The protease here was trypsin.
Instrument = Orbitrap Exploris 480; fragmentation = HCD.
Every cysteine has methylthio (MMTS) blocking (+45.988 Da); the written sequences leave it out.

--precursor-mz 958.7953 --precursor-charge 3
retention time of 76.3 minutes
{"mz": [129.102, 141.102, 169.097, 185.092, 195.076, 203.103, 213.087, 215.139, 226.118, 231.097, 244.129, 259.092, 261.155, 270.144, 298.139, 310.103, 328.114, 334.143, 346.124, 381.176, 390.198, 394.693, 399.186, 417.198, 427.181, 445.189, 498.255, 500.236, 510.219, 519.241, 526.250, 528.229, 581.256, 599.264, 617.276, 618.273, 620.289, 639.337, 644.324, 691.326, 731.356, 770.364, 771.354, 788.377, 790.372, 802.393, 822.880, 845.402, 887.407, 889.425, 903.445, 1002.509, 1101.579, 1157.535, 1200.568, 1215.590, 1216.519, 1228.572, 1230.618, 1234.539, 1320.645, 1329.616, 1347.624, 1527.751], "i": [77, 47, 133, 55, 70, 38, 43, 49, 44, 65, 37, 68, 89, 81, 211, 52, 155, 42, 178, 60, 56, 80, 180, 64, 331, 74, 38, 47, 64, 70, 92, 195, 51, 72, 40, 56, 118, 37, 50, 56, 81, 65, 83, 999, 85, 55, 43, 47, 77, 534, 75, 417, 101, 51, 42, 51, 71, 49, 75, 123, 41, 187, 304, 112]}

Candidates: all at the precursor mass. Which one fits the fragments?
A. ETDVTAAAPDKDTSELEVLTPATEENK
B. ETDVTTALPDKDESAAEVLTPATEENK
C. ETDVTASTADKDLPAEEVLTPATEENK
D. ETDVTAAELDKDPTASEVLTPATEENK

C (ETDVTASTADKDLPAEEVLTPATEENK).

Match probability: 0.99
What each peak is: y7+ 788.38, y8+ 889.43, y9+ 1002.51, b4-H2O+ 427.18, b13+ 1347.62, internal PAE 298.14, b5-H2O+ 528.23, b13-H2O+ 1329.62, internal PATE 399.19, b3+ 346.12, b3-H2O+ 328.11, internal PA 169.10, b12+ 1234.54, y5+ 620.29, y14+ 1527.75, y10+ 1101.58, internal PAEEV 526.25, y2+ 261.16, y7-NH3+ 771.35, internal TPA 270.14, y7++ 394.69, y1-H2O+ 129.10, b17++ 887.41, y11+ 1230.62, b4+ 445.19, b6-H2O+ 599.26, y4+ 519.24, internal EE 259.09, b2+ 231.10, y7-H2O+ 770.36, a4+ 417.20, y6+ 691.33, y3+ 390.20, y23++ 1215.59, internal LT 215.14, internal PA-CO 141.10, b16++ 822.88, b2-H2O+ 213.09, b6+ 617.28, a2+ 203.10, y2-NH3+ 244.13, internal PAEEVL 639.34